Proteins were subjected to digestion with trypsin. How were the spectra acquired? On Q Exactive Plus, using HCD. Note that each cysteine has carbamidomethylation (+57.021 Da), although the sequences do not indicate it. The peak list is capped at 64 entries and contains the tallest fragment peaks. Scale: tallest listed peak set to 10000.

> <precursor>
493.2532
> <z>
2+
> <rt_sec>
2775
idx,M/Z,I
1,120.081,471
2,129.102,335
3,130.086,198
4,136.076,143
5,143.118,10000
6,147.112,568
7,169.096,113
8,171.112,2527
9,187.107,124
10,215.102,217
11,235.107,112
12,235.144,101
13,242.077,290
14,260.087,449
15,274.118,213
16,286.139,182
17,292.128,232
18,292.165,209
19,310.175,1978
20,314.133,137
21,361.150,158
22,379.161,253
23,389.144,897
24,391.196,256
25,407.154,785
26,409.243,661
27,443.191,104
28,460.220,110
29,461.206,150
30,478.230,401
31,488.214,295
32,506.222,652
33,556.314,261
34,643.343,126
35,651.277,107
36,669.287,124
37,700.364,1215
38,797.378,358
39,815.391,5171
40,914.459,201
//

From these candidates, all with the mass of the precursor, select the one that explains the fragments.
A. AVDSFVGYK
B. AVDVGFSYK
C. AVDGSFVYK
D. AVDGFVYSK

Result: C, AVDGSFVYK.

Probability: 0.99
Fragment matches: 147.112 y1 +K, 310.175 y2 +Y, 409.243 y3 +V, 556.314 y4 +F, 643.343 y5 +S, 700.364 y6 +G, 815.391 y7 +D, 914.459 y8 +V, 171.112 b2 +AV, 286.139 b3 +D, 129.102 y1-H2O, 130.086 y1-NH3, 292.165 y2-H2O, 797.378 y7-H2O, 143.118 a2, 187.107 internal VD-CO, 215.102 internal VD, 235.107 internal SF, 242.077 internal DGS-H2O, 260.087 internal DGS, 274.118 internal GSF-H2O, 292.128 internal GSF, 391.196 internal GSFV, 407.154 internal DGSF, 120.081 imm F, 136.076 imm Y